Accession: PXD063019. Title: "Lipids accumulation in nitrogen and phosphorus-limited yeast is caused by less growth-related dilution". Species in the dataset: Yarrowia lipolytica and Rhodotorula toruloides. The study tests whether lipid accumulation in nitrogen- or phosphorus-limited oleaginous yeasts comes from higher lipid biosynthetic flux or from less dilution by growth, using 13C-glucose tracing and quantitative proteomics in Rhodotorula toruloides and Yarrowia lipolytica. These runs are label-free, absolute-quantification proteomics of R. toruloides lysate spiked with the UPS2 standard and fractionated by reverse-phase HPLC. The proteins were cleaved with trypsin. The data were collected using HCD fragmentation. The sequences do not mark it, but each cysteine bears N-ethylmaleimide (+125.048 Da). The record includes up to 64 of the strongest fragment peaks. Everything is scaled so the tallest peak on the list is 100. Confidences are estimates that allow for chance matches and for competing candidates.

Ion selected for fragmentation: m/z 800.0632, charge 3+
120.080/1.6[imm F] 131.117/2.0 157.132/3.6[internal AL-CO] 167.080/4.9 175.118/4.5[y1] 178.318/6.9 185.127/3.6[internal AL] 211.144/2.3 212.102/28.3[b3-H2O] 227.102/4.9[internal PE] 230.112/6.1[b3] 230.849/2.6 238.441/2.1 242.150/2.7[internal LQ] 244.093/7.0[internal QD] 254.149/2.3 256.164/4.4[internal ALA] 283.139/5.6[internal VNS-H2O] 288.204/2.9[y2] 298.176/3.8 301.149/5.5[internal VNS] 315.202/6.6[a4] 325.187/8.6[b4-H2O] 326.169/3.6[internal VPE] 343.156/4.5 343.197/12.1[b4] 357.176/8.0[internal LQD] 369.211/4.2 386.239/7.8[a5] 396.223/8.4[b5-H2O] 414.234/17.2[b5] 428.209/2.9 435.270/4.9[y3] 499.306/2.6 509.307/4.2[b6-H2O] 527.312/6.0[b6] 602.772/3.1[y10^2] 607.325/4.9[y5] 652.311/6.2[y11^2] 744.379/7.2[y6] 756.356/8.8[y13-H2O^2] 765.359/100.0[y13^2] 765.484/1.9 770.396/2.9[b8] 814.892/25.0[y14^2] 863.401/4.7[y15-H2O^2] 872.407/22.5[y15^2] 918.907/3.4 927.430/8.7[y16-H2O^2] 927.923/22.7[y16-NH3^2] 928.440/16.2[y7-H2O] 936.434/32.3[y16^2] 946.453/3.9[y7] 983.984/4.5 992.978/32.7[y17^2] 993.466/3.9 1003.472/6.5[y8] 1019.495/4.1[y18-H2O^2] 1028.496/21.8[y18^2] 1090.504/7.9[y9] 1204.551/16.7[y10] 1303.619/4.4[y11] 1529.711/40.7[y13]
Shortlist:
#1 ASALALQDVPEVNSGW[+15.9949]HGDFIR (90%)
Modifications: oxidation on W16
Calculated mass: 2397.1713 Da
Intensity explained: 91%
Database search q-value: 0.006
Neutral mass: 2397.168 Da
Residues the ladder does not order: A1-A3, P10-E11, G18-D19